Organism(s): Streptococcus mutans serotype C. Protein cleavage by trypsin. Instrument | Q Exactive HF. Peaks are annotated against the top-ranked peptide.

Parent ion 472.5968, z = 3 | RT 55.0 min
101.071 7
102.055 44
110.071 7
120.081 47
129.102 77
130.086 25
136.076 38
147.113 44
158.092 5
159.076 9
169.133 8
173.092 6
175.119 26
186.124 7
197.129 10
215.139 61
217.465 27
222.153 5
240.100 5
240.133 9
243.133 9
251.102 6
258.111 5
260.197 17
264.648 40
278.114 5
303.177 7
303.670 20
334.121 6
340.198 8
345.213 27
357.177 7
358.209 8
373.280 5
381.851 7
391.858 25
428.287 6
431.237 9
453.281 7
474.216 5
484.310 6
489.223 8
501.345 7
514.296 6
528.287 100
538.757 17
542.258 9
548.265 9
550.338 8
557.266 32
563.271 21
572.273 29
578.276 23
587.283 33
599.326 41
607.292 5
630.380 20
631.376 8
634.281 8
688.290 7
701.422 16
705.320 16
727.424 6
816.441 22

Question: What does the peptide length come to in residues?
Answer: It has 13 residues.

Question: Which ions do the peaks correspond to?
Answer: y1+ = 147.113 | y2+ = 260.197 | y3+ = 373.280 | y4+ = 501.345 | y5+ = 630.380 | y6+ = 701.422 | y7+ = 816.441 | b2+ = 186.124 | b4+ = 358.209 | y1-H2O+ = 129.102 | y1-NH3+ = 130.086 | y4-NH3+ = 484.310 | b3-NH3+ = 240.133 | b3-H2O++ = 120.081 | b4-H2O+ = 340.198 | b5-H2O+ = 453.281 | imm(Q) = 101.071 | imm(E) = 102.055

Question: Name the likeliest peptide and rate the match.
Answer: GKATIEDAEQLLK, probability 0.99
Probable second peptide in the scan: YNIENALAPQQR (3+, m/z 472.91): y1+ = 175.119 | b2+ = 278.114 | y2+ = 303.177 | y3+ = 431.237 | y4+ = 528.287 | y5+ = 599.326 | b5+ = 634.281 | b6+ = 705.320